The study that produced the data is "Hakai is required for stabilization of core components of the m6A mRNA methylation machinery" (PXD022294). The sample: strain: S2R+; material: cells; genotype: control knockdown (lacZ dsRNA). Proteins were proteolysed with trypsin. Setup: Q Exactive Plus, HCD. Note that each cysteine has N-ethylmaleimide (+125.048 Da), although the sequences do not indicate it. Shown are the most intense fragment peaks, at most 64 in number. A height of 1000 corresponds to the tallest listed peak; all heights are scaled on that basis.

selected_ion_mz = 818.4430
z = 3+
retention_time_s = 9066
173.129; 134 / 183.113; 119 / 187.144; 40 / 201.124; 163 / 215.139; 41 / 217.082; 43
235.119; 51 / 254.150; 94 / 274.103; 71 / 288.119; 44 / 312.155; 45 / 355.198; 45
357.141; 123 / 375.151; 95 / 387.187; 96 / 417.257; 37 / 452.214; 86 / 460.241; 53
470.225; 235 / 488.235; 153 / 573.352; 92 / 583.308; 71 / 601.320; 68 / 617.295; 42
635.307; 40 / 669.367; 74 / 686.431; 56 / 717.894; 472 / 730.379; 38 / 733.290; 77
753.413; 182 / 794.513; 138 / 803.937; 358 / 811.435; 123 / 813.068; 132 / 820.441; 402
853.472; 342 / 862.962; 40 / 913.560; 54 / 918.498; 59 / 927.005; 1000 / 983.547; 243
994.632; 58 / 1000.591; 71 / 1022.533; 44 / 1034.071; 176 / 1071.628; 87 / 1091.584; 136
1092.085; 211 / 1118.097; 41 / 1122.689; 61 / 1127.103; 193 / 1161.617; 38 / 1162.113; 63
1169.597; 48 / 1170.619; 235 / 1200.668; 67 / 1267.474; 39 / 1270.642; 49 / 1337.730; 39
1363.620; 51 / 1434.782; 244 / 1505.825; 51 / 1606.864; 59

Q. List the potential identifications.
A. ISADTIFVTAPHEASGGIIGVNRK
Probability correct: 99%
Also possible: none close

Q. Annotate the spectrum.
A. 173.129 [a2] | 183.113 [b2-H2O] | 187.144 [internal-TI-CO] | 201.124 [b2] | 215.139 [internal-TI] | 217.082 [internal-DT] | 235.119 [internal-PH] | 254.150 [b3-H2O] | 274.103 [internal-SAD] | 288.119 [internal-ADT] | 375.151 [internal-SADT] | 387.187 [b4] | 417.257 [y3] | 460.241 [a5] | 470.225 [b5-H2O] | 488.235 [b5] | 573.352 [y5] | 583.308 [b6-H2O] | 601.320 [b6] | 669.367 [y13^2+] | 686.431 [y6] | 717.894 [y14^2+] | 730.379 [b7-H2O] | 753.413 [y15^2+] | 803.937 [y16^2+] | 853.472 [y17^2+] | 913.560 [y9] | 918.498 [y18-NH3^2+] | 927.005 [y18^2+] | 983.547 [y19^2+] | 1000.591 [y10] | 1034.071 [y20^2+] | 1071.628 [y11] | 1091.584 [y21^2+] | 1092.085 [y21^2+ isotope] | 1118.097 [y22-H2O^2+] | 1127.103 [y22^2+] | 1161.617 [y23-H2O^2+] | 1162.113 [y23-NH3^2+] | 1170.619 [y23^2+] | 1200.668 [y12] | 1337.730 [y13] | 1434.782 [y14] | 1505.825 [y15] | 1606.864 [y16]

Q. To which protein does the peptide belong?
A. Clathrin heavy chain (Chc, P29742), residues 298 to 321.